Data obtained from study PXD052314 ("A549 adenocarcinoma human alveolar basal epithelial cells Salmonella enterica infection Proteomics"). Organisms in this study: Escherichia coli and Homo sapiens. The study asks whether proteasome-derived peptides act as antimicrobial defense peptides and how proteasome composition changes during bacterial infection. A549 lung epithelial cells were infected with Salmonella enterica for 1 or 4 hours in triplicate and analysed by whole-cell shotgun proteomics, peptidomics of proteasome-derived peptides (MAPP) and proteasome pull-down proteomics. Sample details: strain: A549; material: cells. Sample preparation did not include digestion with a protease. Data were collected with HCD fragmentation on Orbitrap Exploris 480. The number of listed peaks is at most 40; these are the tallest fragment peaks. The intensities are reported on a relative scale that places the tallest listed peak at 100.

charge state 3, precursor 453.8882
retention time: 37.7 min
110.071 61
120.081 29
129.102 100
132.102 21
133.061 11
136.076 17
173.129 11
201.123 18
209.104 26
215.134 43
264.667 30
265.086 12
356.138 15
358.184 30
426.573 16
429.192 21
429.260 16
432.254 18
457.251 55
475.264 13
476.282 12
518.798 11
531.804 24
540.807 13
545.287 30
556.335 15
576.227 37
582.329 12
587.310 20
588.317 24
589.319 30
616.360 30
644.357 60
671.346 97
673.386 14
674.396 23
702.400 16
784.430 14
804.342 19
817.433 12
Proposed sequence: SNRVVDLM(+15.99)AHMA
ID confidence: 80%
Also possible: SNRVVDLMAHM(+15.99)A (confidence 20%)
Taxon: Homo sapiens
Measured neutral mass: 1358.643 Da
Fragment assignments for the leading candidate: y4 (429.19), y5 (576.23), y7 (804.34), b3 (358.18), b4 (457.25), b6 (671.35), b7 (784.43), a4 (429.26), internal M(+15.99)AH (356.14), Imm-H (110.07)